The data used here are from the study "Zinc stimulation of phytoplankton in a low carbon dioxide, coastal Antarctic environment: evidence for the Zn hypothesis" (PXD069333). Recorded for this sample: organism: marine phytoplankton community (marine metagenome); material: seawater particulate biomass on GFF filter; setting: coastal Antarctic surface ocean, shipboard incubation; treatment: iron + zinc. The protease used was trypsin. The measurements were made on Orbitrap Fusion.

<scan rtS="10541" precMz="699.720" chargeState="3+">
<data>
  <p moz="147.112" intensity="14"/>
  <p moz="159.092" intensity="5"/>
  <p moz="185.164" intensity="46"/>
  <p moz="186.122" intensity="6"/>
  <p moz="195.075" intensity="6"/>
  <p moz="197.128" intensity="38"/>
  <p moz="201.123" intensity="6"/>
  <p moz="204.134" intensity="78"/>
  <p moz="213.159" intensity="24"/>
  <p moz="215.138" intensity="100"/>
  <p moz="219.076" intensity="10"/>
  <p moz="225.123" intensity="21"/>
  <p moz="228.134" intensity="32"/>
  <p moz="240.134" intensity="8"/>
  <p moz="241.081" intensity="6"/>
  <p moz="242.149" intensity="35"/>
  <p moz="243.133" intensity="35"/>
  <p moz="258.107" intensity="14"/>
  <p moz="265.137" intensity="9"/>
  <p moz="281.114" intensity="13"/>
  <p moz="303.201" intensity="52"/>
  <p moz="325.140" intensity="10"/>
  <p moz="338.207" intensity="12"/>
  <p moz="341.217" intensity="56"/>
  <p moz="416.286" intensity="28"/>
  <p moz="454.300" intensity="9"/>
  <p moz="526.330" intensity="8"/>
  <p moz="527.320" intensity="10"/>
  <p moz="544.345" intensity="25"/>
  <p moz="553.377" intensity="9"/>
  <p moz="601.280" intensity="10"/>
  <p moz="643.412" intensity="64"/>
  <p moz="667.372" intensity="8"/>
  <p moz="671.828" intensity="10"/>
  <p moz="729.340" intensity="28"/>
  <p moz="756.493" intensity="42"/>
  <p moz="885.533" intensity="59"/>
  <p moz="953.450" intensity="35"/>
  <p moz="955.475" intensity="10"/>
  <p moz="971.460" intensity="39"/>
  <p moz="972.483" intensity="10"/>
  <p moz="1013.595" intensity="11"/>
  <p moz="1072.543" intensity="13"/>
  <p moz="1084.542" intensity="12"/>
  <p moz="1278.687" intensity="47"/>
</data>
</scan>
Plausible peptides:
1. EILQKEDDLQEIVQLVGK | confident, 99%
PTMs: none | Formula: C92H157N23O32 | Calculated mass: 2096.1365 Da | Intensity explained: 76% | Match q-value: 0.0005 | Neutral mass: 2096.138 Da | Residues whose order the peaks leave open: E1-I2, L3-D8
Labelled peaks: 147.112 [y1 +K] | 204.134 [y2 +G] | 303.201 [y3 +V] | 416.286 [y4 +L] | 544.345 [y5 +Q] | 643.412 [y6 +V] | 756.493 [y7 +I] | 885.533 [y8 +E] | 1013.595 [y9 +Q] | 243.133 [b2 +EI] | 971.460 [b8] | 1084.542 [b9 +L] | 186.122 [y2-H2O] | 527.320 [y5-NH3] | 225.123 [b2-H2O] | 338.207 [b3-H2O] | 953.450 [b8-H2O] | 215.138 [a2] | 185.164 [int. IV-CO] | 213.159 [int. IV] | 228.134 [int. VQ] | 242.149 [int. LQ] | 258.107 [int. QE] | 341.217 [int. IVQ] | 454.300 [int. IVQL]